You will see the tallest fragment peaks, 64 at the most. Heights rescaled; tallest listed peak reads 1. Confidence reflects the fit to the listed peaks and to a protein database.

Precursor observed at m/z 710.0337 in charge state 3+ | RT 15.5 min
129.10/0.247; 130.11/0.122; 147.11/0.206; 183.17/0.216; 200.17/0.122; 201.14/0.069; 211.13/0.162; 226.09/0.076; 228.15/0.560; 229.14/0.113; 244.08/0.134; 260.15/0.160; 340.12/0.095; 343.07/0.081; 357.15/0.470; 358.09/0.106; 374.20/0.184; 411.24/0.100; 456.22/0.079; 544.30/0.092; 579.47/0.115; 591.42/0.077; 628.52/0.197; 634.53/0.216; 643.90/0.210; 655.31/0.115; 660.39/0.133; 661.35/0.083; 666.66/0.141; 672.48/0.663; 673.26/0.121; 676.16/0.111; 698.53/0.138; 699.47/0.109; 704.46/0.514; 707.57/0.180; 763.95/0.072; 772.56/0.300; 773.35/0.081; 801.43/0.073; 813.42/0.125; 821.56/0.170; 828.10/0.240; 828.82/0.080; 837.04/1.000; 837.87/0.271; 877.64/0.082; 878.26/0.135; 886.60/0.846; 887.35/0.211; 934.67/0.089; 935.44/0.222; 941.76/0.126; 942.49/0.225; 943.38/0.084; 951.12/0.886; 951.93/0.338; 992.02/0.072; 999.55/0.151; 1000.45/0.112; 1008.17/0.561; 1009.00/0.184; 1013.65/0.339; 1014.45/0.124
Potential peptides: {"LNEVEEKERAEEQGINLK": "99%"}
Mods: none
Error: -0.7 ppm
Intensity explained: 57%
Bonds covered: 14 of 17
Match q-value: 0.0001
Protein: DNA topoisomerase 2 (Top2, P15348)
Residues: 1176-1193
Organism: Drosophila melanogaster
Neutral mass: 2127.079 Da
Order taken from the database: E6-K7, R9-E11
Peaks accounted for: y1 147.11 | y2 260.15 | y3 374.20 | y5 544.30 | y6 672.48 | y7 801.43 | y10²⁺ 579.47 | y11²⁺ 643.90 | y13²⁺ 772.56 | y14²⁺ 837.04 | y15²⁺ 886.60 | y16²⁺ 951.12 | y17²⁺ 1008.17 | b2 228.15 | b3 357.15 | b4 456.22 | b14²⁺ 821.56 | b16²⁺ 935.44 | y1-H2O 129.10 | y14-H2O²⁺ 828.10 | b2-NH3 211.13 | b3-NH3 340.12 | a2 200.17 | b3 iso1 358.09

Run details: Organisms in this study: Drosophila melanogaster and Homo sapiens. Digestion of the proteins employed trypsin. Instrument used: Orbitrap Fusion. The fragment scans are low resolution (about ±0.5 m/z).